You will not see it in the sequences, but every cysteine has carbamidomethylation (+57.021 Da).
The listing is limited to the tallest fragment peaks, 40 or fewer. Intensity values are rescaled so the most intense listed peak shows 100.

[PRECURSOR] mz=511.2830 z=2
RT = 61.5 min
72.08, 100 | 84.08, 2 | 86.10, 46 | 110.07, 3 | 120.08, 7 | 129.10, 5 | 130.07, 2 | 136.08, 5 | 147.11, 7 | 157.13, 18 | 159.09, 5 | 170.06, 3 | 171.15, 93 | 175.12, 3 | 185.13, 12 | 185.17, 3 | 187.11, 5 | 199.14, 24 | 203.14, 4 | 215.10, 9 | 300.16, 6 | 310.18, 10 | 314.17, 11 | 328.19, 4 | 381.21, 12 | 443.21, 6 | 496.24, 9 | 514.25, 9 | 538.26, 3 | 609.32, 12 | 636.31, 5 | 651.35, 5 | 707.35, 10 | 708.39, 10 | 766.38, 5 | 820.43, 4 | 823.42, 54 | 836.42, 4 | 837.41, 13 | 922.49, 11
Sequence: VVDVLDAYK (0.99)
Modifications: none | Calculated mass: 1020.5492 Da | Error: +2.2 ppm | Matched intensity: 79% | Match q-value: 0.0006 | Protein match: Membrane protein insertase YidC (yidC, A0ABX6EF81) | Protein positions: 325-333 | Precursor neutral mass: 1020.551 Da | Residues whose order the peaks leave open: none
Peak assignments:
147.11: y1
310.18: y2
381.21: y3
496.24: y4
609.32: y5
708.39: y6
823.42: y7
922.49: y8
199.14: b2
314.17: b3
129.10: y1-H2O
171.15: a2
187.11: int. VD-CO
215.10: int. VD
300.16: int. LDA
328.19: int. DVL
443.21: int. DVLD
72.08: immonium V
84.08: immonium K-NH3
86.10: immonium L/I
136.08: immonium Y
Further peaks fit a co-eluting peptide: ALADLEFSR (2+, m/z 511.27): y1 175.12, b2 185.13, y4 538.26, y5 651.35, y6 766.38, y7 837.41

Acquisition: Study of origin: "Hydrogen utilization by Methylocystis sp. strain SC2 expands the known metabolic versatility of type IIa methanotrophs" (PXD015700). Sample species: Methylocystis hydrogenophila. Experimental condition: strain: SC2; material: cells. Proteins were subjected to digestion with trypsin. Which instrument? Q Exactive.